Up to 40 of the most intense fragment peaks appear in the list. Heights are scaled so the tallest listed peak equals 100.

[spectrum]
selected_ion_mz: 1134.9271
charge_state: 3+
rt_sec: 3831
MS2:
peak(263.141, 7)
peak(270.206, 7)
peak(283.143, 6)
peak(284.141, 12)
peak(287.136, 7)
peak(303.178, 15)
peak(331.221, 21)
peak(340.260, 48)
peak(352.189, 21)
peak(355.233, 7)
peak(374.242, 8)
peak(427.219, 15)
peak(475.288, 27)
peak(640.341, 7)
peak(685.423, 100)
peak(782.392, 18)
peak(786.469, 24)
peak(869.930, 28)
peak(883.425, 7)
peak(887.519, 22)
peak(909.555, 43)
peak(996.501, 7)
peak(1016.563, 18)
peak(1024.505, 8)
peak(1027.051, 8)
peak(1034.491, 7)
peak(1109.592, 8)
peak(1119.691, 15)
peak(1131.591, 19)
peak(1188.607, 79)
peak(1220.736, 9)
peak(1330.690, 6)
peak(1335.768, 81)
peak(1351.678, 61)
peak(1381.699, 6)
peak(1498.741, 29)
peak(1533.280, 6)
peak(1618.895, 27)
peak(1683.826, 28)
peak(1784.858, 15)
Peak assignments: 685.423: y6 | 1335.768: b12 | 1188.607: y11 | 1351.678: y12 | 340.260: b3 | 909.555: b8 | 1498.741: y13 | 1683.826: y15 | 1618.895: b14 | 475.288: y4 | 786.469: y7 | 887.519: y8 | 1131.591: y10 | 1016.563: y9 | 1784.858: y16 | 1119.691: b10 | 427.219: internal PLTD | 284.141: internal PW | 1220.736: b11 | 374.242: y3 | 1034.491: y18++ | 355.233: internal LLQ | 287.136: internal TGQ
Match: LLLLQDGRPLTDPWTGQFYGDETTPLTNLK, probability 99%
Mods: none; Formula: C155H240N38O48; Calculated mass: 3401.7507 Da; Explained intensity: 79%; Organism: Myxococcus xanthus; Measured neutral mass: 3401.759 Da

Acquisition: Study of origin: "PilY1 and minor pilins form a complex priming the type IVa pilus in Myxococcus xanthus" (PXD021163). The sample was sourced from Myxococcus xanthus DK 1622. The sample: strain: DK1622 derivative. The proteins had been digested by trypsin. Acquisition instrument: Q Exactive.